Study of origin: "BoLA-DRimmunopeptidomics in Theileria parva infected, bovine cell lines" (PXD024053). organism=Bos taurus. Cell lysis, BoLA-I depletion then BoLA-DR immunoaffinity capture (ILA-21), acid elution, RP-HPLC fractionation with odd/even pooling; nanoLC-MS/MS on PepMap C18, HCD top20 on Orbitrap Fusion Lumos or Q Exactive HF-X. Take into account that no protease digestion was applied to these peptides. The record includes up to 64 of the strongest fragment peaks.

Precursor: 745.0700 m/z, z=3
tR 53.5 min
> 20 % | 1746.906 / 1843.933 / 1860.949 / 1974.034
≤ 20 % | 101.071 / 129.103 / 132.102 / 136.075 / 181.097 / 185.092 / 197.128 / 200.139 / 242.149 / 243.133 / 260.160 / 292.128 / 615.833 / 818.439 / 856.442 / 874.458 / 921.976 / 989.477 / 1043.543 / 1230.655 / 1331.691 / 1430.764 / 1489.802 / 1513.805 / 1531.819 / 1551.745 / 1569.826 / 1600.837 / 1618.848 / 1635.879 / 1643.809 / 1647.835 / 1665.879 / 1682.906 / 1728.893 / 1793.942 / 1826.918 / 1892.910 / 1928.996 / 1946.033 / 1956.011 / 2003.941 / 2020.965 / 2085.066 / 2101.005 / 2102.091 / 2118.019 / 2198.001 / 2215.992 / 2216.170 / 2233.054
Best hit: YQQQGRLDKLTVTSQNLQL
Confidence in the match: 99%
Runners-up: none
Modified residues: none
Chemical formula: C96H161N29O32
Calculated monoisotopic mass: 2232.1862 Da
Error: +0.9 ppm
Share of listed intensity explained: 78%
Bond coverage: 12 of 18
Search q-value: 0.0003
Observed mass: 2232.188 Da
Residues the ladder does not order: Y1-Q2, Q3-L7, K9-L10
Peaks accounted for: 132.102 -> y1, 260.160 -> y2, 292.128 -> b2, 874.458 -> b7, 989.477 -> b8, 1230.655 -> b10, 615.833 -> b10^2+, 1331.691 -> b11, 1430.764 -> b12, 1531.819 -> b13, 1618.848 -> b14, 1746.906 -> b15, 1860.949 -> b16, 1974.034 -> b17, 2102.091 -> b18, 242.149 -> y2-18, 243.133 -> y2-17, 856.442 -> b7-18, 1513.805 -> b13-18, 1600.837 -> b14-18, 1728.893 -> b15-18, 1843.933 -> b16-17, 921.976 -> b16-18^2+, 1956.011 -> b17-18, 2085.066 -> b18-17, 1946.033 -> a17, 101.071 -> immonium Q, 136.075 -> immonium Y
Likely co-fragmented peptide: DPQNNLVIFHRGDHVWDGN/3 at m/z 745.02, with 1551.745 -> y13, 1643.809 -> b14, 1892.910 -> y16, 2020.965 -> y17, 2101.005 -> b18, 2118.019 -> y18